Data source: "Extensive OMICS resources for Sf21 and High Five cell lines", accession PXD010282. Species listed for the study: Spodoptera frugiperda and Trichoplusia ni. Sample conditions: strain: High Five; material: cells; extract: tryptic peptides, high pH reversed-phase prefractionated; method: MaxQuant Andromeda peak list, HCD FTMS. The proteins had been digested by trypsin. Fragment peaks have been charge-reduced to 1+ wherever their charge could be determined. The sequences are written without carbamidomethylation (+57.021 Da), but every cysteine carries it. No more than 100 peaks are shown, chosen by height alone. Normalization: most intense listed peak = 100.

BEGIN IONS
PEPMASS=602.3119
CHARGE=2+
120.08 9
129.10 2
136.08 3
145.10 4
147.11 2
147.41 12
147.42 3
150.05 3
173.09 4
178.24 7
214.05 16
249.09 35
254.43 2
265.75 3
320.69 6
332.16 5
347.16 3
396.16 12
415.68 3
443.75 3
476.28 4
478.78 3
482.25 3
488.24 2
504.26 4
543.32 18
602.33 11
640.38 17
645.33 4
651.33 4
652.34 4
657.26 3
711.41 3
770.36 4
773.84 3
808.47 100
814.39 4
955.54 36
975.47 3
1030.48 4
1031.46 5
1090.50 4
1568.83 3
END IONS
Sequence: TM[Oxidation]FPAPPLSAR - 99%
Calculated mass: 1202.6118 Da | Precursor error: -2.1 ppm | Explained intensity: 59% | Protein match: DNA ligase (LOC113494405, A0A7E5VJR0) | Protein positions: 365-375 | Organism: Trichoplusia ni | Order not shown by the fragments: T1-M2, P6-R11
Peak assignments: 120.08 = immonium F, 249.09 = b(2), 320.69 = y(6)++, 332.16 = b(3)-CH4SO, 396.16 = b(3), 476.28 = PAPPL internal, 640.38 = y(6), 711.41 = y(7), 808.47 = y(8), 955.54 = y(9)